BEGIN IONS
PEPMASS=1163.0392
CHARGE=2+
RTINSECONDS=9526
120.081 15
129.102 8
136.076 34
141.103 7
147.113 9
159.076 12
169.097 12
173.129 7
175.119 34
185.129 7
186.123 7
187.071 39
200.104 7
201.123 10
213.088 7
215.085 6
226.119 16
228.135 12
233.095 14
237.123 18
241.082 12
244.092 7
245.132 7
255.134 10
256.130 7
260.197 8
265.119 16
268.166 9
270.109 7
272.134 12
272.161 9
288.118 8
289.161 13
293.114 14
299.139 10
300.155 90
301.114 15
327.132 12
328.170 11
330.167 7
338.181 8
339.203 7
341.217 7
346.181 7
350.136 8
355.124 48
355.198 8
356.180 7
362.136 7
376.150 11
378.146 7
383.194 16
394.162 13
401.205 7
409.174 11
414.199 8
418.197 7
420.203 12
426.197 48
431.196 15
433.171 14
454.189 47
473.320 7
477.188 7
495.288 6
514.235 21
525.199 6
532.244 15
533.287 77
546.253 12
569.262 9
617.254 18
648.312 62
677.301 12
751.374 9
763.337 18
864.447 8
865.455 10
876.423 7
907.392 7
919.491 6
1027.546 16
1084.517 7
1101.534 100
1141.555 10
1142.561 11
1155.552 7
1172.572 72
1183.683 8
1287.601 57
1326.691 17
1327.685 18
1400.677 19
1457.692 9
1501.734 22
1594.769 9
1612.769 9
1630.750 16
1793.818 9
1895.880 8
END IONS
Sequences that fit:
- DALMTYETIDAPQIDDLMNR | high
Modifications: none | Calculated monoisotopic mass: 2324.0664 Da | Share of listed intensity explained: 61% | Bonds covered: 17 of 19 | Species: Proteus mirabilis | Measured neutral mass: 2324.064 Da
Peaks accounted for: {"175.119": "y1", "289.161": "y2", "420.203": "y3", "533.287": "y4", "648.312": "y5", "763.337": "y6", "876.423": "y7", "1101.534": "y9", "1172.572": "y10", "1287.601": "y11", "1400.677": "y12", "1501.734": "y13", "751.374": "y13++", "1630.750": "y14", "1793.818": "y15", "187.071": "b2", "300.155": "b3", "431.196": "b4", "532.244": "b5", "272.134": "y2-NH3", "1084.517": "y9-NH3", "1155.552": "y10-NH3", "1612.769": "y14-H2O", "514.235": "b5-H2O", "677.301": "b6-H2O", "907.392": "b8-H2O", "159.076": "a2", "272.161": "a3", "141.103": "internal AP-CO", "169.097": "internal AP", "185.129": "internal AL", "215.085": "internal MT-H2O", "226.119": "internal PQ", "233.095": "internal MT", "237.123": "internal TY-CO", "245.132": "internal LM", "265.119": "internal TY", "293.114": "internal YE", "328.170": "internal LMT-H2O", "330.167": "internal TID", "339.203": "internal PQI", "346.181": "internal LMT", "376.150": "internal TYE-H2O", "394.162": "internal TYE", "401.205": "internal TIDA", "525.199": "internal MTYE", "136.076": "imm(Y)"}

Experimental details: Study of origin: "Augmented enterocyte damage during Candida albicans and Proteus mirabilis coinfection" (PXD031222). The study's record names Candida albicans and Proteus mirabilis HI4320. The study asks why coinfection of enterocytes with Candida albicans and Proteus mirabilis causes more host cell damage than either microbe alone. For proteomics, P. mirabilis was grown in plain cell culture medium (KBM) or in Candida-conditioned KBM (CCM) for 5 h. Bacterial pellets (proteome) and supernatants (secretome) were analysed to compare hemolysin HpmA abundance. Sample conditions: strain: HI4320; medium: KBM cell culture medium; treatment: none (unconditioned medium); time: 5 h. Enzyme: trypsin. Spectra were acquired on Q Exactive HF.